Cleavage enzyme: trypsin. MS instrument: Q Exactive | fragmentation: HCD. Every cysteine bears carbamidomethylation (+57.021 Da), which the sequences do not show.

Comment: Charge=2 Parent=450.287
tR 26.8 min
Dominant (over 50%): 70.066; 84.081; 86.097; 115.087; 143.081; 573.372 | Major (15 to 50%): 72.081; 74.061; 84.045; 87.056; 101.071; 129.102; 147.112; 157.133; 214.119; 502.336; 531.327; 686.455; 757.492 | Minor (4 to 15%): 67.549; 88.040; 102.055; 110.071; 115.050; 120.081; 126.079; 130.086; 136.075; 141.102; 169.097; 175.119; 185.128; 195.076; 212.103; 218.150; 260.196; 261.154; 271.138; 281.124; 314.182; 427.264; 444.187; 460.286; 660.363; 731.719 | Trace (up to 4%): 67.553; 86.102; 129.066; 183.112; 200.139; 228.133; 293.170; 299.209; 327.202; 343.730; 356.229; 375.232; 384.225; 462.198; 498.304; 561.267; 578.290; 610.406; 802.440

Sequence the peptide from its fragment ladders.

Neutral mass 898.559 Da (precursor m/z 450.287, 2+).

y ions read from the C-terminal end; the starting point is water plus a proton (19.018):
y1 147.112: +128.094 = K
y2 260.196: +113.084 = L/I
y(n) 502.336: +242.140 = a gap consistent with E + L/I, or K + N
y(n) 573.372: +71.036 = A
y(n) 686.455: +113.083 = L/I
y(n) 757.492: +71.037 = A
Taking the last y ion from MH+ leaves 142.07 = perhaps A + A

b ions read from the N-terminal end; the starting point is a proton (1.007):
b2 143.081: +142.074 = perhaps A + A
b3 214.119: +71.038 = A
b4 327.202: +113.083 = L/I

Together the steps give [gap 142.074]ALA[gap 242.140]LK, with each open stretch written as its mass. L = Leu or Ile.

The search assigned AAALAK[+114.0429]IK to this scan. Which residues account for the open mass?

142.074 Da is AA, whose residues add up to 142.074.
242.140 Da is K[+114.0429], whose residues add up to 242.138.
Peptide mass: 898.560 Da (calculated).

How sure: 0.99
Peak annotations: 84.081 [Imm-K-NH3] | 86.097 [Imm-L/I] | 115.087 [a2] | 129.102 [y1-H2O] | 130.086 [y1-NH3] | 143.081 [b2] | 147.112 [y1] | 157.133 [int(AL-CO)] | 185.128 [int(AL)] | 214.119 [b3] | 260.196 [y2] | 299.209 [a4] | 314.182 [int(AK[+114.0429])] | 327.202 [b4] | 343.730 [y5^2] | 356.229 [int(K[+114.0429]I)] | 427.264 [int(LAK[+114.0429])] | 498.304 [int(ALAK[+114.0429])] | 502.336 [y3] | 573.372 [y4] | 686.455 [y5] | 757.492 [y6]